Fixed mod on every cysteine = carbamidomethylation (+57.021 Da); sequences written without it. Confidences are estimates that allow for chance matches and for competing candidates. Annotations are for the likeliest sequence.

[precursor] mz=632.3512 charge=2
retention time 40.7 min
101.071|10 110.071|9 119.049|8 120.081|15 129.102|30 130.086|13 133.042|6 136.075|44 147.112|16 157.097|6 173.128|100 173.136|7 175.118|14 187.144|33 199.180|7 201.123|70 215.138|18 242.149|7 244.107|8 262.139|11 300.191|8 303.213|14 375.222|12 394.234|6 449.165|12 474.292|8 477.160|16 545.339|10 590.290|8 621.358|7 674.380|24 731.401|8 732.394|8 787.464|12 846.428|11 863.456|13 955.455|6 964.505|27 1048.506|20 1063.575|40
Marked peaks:
ion	m/z
y1 +K	147.11
y2 +D	262.14
y3 +L	375.22
y4 +V	474.29
y5 +F	621.36
y7 +NQ	863.46
y8 +T	964.51
y9 +V	1063.58
b2 +TV	201.12
b3 +V	300.19
y1-H2O	129.10
y1-NH3	130.09
y6-H2O	731.40
y6-NH3	732.39
y7-NH3	846.43
a2	173.13
immonium Q	101.07
immonium F	120.08
Leading candidate: TVVTNQFVLDK
Reliability: 99%
Other contenders: none in contention
Formula: C57H94N14O18
Precursor error: +0.6 ppm
Explained intensity: 58%
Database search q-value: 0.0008
Stretches of unproven order: T1-V2, N5-Q6

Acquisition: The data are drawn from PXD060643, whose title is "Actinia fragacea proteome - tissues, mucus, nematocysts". Source species: Actinia fragacea. Recorded for this sample: extract: SDT buffer protein extract, trypsin digest. Peptides were produced with trypsin as the protease. MS instrument: Q Exactive HF.